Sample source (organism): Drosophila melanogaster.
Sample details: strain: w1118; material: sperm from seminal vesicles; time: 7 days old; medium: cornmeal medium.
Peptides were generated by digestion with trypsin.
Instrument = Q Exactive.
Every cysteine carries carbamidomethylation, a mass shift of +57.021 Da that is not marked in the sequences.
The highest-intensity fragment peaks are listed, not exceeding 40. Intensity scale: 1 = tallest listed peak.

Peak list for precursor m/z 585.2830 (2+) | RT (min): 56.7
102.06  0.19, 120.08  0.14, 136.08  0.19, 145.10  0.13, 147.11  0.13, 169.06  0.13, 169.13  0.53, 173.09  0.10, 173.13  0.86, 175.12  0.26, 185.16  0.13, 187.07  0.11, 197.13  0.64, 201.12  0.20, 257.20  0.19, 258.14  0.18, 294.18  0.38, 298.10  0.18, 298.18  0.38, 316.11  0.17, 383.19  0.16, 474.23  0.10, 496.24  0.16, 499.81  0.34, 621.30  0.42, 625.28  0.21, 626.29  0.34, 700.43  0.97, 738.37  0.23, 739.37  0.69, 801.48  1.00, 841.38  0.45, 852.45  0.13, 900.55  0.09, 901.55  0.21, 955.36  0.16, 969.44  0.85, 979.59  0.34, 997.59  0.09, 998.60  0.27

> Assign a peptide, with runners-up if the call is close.
SIGAGYFSPDR
How sure: 99%
Lower-ranked matches: n/a

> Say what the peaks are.
173.13 is a2, 969.44 is y9, 841.38 is y7, 621.30 is y5, 175.12 is y1, 201.12 is b2, 136.08 is imm. Y, 258.14 is b3, 120.08 is imm. F, 474.23 is y4

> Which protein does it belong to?
Male fertility factor kl3 (kl-3, A8Y5B7), residues 2709 to 2719.